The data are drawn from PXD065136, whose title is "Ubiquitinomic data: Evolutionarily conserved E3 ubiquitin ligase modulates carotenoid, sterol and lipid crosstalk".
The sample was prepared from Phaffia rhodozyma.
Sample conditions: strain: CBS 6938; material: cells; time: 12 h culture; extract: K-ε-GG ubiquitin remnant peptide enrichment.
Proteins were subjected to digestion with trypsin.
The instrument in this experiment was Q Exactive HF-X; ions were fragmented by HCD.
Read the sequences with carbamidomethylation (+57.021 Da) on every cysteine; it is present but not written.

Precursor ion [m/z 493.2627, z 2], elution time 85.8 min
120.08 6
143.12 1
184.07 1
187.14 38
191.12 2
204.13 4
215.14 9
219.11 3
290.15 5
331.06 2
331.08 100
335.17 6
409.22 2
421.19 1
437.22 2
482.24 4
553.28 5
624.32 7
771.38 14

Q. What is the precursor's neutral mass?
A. 984.511 Da, i.e. (m/z − 1.00728) × 2.

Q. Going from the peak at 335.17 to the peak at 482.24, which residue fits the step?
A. The separation is 147.07, consistent with phenylalanine (F) at residue mass 147.07.

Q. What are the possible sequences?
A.
* TLFAAFMGK	99%

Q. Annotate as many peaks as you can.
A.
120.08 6 F immonium
143.12 1 unassigned
184.07 1 unassigned
187.14 38 a2
191.12 2 int FA-CO
204.13 4 y2
215.14 9 b2
219.11 3 int FA
290.15 5 int FAA
331.06 2 unassigned
331.08 100 unassigned
335.17 6 y3
409.22 2 unassigned
421.19 1 int AAFM
437.22 2 int FAAF
482.24 4 y4
553.28 5 y5
624.32 7 y6
771.38 14 y7

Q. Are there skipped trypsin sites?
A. The peptide contains none.

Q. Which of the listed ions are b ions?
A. b2.